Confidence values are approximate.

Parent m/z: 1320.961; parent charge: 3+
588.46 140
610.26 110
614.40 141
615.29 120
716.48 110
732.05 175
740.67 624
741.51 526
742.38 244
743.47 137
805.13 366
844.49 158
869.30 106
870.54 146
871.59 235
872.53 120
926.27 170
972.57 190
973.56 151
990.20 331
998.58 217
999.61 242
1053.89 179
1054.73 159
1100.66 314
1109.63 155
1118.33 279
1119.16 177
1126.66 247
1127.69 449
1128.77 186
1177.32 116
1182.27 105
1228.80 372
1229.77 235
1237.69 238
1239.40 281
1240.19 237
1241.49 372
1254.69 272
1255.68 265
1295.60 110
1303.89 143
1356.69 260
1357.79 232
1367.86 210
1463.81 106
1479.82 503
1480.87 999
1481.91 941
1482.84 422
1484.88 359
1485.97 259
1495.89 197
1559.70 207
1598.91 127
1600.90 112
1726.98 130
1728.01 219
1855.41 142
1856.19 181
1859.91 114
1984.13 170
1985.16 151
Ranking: {"FQALQQQQQQQQNQQQQNQQPQQQQQQQQN[Deamidated]PK": "unlikely", "FQALQQQQQQQQNQQQQN[Deamidated]QQPQQQQQQQQNPK": "unlikely", "FQALQQQQQQQQNQQQQNQQ[Deamidated]PQQQQQQQQNPK": "unlikely", "FQALQQQQQQQQNQQQQNQQPQQQ[Deamidated]QQQQQNPK": "unlikely"}
Peak annotations (best match): 588.46 [b5]; 716.48 [b6]; 743.47 [y6]; 805.13 [y13²⁺]; 844.49 [b7]; 869.30 [y14²⁺]; 871.59 [y7]; 872.53 [y7 isotope]; 926.27 [y15²⁺]; 972.57 [b8]; 990.20 [y16²⁺]; 999.61 [y8]; 1100.66 [b9]; 1118.33 [y18²⁺]; 1127.69 [y9]; 1128.77 [y9 isotope]; 1177.32 [b19²⁺]; 1182.27 [y19²⁺]; 1228.80 [b10]; 1229.77 [b10 isotope]; 1237.69 [y10-H2O]; 1239.40 [y20²⁺]; 1241.49 [b20²⁺]; 1255.68 [y10]; 1356.69 [b11]; 1357.79 [b11 isotope]; 1463.81 [y12-NH3]; 1480.87 [y12]; 1484.88 [b12]; 1485.97 [b12 isotope]; 1559.70 [y25²⁺]; 1598.91 [b13]; 1600.90 [b26-H2O²⁺]; 1726.98 [b14]

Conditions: The sample originates from Saccharomyces cerevisiae. The study asks whether the histone H3K4 methyltransferase complex SET1C/COMPASS interacts with and methylates the SWI/SNF remodeler subunit Snf2 in vivo. GFP-tagged Snf2 was affinity-purified with GFP nanobodies from wild-type and set1 deletion yeast strains (three biological replicates each, plus untagged controls), and co-purifying proteins and modifications were identified by LC-MS/MS. Conditions of this sample: material: Snf2-GFP affinity purification; extract: GFP nanobody pull-down, in-gel trypsin digest. Digestion was done with trypsin. The instrument used was Orbitrap Fusion. Low-resolution MS/MS; allow 0.5 m/z on fragment masses.